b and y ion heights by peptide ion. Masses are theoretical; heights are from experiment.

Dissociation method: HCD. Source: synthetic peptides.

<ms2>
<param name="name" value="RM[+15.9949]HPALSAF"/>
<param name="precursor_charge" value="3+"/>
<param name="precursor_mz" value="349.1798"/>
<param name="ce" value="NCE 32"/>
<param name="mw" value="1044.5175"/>
<mz>441.203 166.086 305.150 269.631 609.293 221.105 361.692 405.208 237.123 304.144 722.377</mz>
<RelativeIntensity>100 68 67 25 15 8 8 6 3 3 2</RelativeIntensity>
<label>"b3" "y1" "b5 2+" "b4 2+" "b5" "b3 2+" "b6 2+" "b7 2+" "y2" "b2" "b6"</label>
</ms2>

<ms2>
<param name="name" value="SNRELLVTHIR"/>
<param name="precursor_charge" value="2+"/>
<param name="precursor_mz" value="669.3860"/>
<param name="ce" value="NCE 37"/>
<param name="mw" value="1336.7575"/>
<mz>175.119 913.510 980.589 526.310 625.378 738.462 851.546 358.183 812.462 1050.569 288.203 713.394 202.082 425.262 457.259 525.788</mz>
<RelativeIntensity>100 40 35 35 33 30 29 26 24 21 15 14 10 10 10 9</RelativeIntensity>
<label>"y1" "b8" "y8" "y4" "y5" "y6" "y7" "b3" "b7" "b9" "y2" "b6" "b2" "y3" "b8 2+" "b9 2+"</label>
</ms2>

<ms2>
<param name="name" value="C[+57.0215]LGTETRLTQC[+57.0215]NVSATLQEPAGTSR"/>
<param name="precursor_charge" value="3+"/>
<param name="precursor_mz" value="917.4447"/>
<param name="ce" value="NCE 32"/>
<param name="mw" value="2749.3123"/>
<mz>588.310 1217.612 845.411 1239.106 1059.543 958.495 1130.580 717.353 1160.573 274.122 717.827 1320.604 1533.715 767.361 1032.514 175.119</mz>
<RelativeIntensity>100 98 77 65 52 46 45 41 35 30 19 17 15 14 12 8</RelativeIntensity>
<label>"y6" "y12" "y8" "y23 2+" "y10" "y9" "y11" "y7" "b10" "b2" "b12 2+" "b11" "b13" "b13 2+" "b9" "y1"</label>
</ms2>

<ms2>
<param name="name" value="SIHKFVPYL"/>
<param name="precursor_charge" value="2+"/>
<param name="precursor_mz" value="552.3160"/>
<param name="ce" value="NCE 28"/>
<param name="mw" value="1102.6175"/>
<mz>712.414 392.218 452.258 486.769 903.509 405.237 613.346 132.102 295.165 338.182 972.530 766.450 466.277 201.123 809.467 491.286 508.800</mz>
<RelativeIntensity>100 97 88 69 43 36 33 29 29 26 23 17 13 10 7 5 4</RelativeIntensity>
<label>"b6" "y3" "y7 2+" "b8 2+" "y7" "b7 2+" "b5" "y1" "y2" "b3" "b8" "y6" "b4" "b2" "b7" "y4" "y8 2+"</label>
</ms2>

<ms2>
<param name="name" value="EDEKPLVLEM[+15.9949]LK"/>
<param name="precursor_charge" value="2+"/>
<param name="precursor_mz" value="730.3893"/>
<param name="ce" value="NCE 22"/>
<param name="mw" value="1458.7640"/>
<mz>958.564 608.354 374.119 649.359 502.214 543.833 665.868 536.275 748.427 407.232 811.420 147.113 245.077 861.511 479.786 924.504 260.197 1313.666 1053.546 1086.659 600.794 657.336 527.277 1200.582 1215.702</mz>
<RelativeIntensity>100 91 25 20 19 18 11 8 8 8 7 6 5 5 4 4 4 3 3 3 3 2 2 2 1</RelativeIntensity>
<label>"y8" "y10 2+" "b3" "y5" "b4" "y9 2+" "y11 2+" "y4" "y6" "y3" "b7" "y1" "b2" "y7" "y8 2+" "b8" "y2" "b11" "b9" "y9" "b10 2+" "b11 2+" "b9 2+" "b10" "y10"</label>
</ms2>

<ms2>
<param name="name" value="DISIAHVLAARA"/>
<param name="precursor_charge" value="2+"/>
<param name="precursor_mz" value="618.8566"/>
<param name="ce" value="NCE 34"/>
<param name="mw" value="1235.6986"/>
<mz>808.479 737.442 600.383 501.314 316.150 504.801 369.224 1008.595 229.118 404.743 388.230 921.563 637.330 561.343 461.285 736.399 500.271 317.193 429.234 849.483 574.333 246.156 991.557 920.520</mz>
<RelativeIntensity>100 97 67 67 55 52 47 43 36 31 23 17 15 13 11 10 8 8 8 4 4 3 3 2</RelativeIntensity>
<label>"y8" "y7" "y6" "y5" "b3" "y10 2+" "y7 2+" "y10" "b2" "y8 2+" "y4" "y9" "b6" "y11 2+" "y9 2+" "b7" "b5" "y3" "b4" "b8" "b11 2+" "y2" "b10" "b9"</label>
</ms2>

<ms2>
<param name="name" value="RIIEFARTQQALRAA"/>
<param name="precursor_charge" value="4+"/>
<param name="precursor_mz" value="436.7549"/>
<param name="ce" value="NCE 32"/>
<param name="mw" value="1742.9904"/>
<mz>616.847 430.277 383.277 512.319 270.192 501.314 543.312 558.320 622.349 681.368 507.794 317.193 659.388 629.373 494.290 161.092 443.767 730.425 256.663</mz>
<RelativeIntensity>100 97 90 78 70 70 65 63 30 28 23 18 11 10 10 9 8 4 3</RelativeIntensity>
<label>"y11 2+" "y4" "b3" "b4" "b2" "y5" "y10 2+" "b9 2+" "b10 2+" "y12 2+" "y9 2+" "y3" "b5" "y6" "b8 2+" "y2" "b7 2+" "b6" "b4 2+"</label>
</ms2>